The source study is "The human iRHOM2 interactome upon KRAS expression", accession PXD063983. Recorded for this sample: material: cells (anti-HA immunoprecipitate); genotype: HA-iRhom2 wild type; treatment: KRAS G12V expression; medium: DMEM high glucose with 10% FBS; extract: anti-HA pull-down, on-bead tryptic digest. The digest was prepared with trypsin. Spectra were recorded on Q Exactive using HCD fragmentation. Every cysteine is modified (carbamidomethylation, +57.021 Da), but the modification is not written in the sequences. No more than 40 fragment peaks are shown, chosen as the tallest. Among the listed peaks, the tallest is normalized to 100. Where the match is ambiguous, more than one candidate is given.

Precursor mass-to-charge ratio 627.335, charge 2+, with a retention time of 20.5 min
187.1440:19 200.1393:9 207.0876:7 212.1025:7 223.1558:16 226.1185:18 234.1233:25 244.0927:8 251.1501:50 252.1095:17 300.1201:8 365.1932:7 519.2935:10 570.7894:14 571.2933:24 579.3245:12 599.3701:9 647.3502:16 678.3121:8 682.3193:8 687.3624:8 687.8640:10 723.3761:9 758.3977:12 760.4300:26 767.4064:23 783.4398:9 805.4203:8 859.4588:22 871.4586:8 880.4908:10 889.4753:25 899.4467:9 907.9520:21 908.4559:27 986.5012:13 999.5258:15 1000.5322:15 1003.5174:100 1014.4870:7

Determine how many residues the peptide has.
Residue count: 11.

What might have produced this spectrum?
LHNELQSGSLR 99%

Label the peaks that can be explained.
519.2935 [y5] | 647.3502 [y6 +Q] | 760.4300 [y7 +L] | 889.4753 [y8 +E] | 1003.5174 [y9 +N] | 570.7894 [y10 2+ +H] | 251.1501 [b2 +LH] | 365.1932 [b3 +N] | 871.4586 [y8-H2O] | 986.5012 [y9-NH3] | 223.1558 [a2] | 244.0927 [internal-NE] | 252.1095 [internal-HN]

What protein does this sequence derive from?
RRP12-like protein (RRP12, Q5JTH9), residues 58 to 68.

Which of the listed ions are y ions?
y5, y6, y7, y8, y9 and y10.